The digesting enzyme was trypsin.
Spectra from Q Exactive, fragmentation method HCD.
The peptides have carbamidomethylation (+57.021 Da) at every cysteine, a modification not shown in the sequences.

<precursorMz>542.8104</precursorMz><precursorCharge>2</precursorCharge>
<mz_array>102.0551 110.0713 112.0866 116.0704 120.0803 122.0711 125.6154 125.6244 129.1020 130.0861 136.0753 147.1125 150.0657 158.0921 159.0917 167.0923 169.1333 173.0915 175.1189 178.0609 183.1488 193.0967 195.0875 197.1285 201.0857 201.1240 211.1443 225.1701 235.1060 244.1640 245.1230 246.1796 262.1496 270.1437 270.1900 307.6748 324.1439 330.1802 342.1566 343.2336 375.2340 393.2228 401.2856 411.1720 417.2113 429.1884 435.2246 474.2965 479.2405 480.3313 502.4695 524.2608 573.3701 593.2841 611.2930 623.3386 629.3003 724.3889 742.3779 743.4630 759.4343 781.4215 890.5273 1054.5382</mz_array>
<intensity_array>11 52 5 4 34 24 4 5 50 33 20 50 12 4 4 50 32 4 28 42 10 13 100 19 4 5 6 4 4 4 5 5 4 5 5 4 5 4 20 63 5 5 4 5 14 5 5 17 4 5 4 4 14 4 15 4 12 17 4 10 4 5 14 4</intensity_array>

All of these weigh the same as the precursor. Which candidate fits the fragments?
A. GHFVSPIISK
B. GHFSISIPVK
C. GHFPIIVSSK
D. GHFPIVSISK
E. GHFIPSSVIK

B, namely GHFSISIPVK.

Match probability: 0.99
Fragment matches: 147.1125: y1; 246.1796: y2; 343.2336: y3; 743.4630: y7; 890.5273: y8; 195.0875: b2; 342.1566: b3; 429.1884: b4; 629.3003: b6; 742.3779: b7; 129.1020: y1-H2O; 130.0861: y1-NH3; 324.1439: b3-H2O; 411.1720: b4-H2O; 524.2608: b5-H2O; 611.2930: b6-H2O; 724.3889: b7-H2O; 167.0923: a2; 169.1333: PV-CO internal; 183.1488: IP-CO internal; 197.1285: PV internal; 201.1240: SI internal; 211.1443: IP internal; 235.1060: FS internal; 435.2246: FSIS internal; 110.0713: Imm-H; 120.0803: Imm-F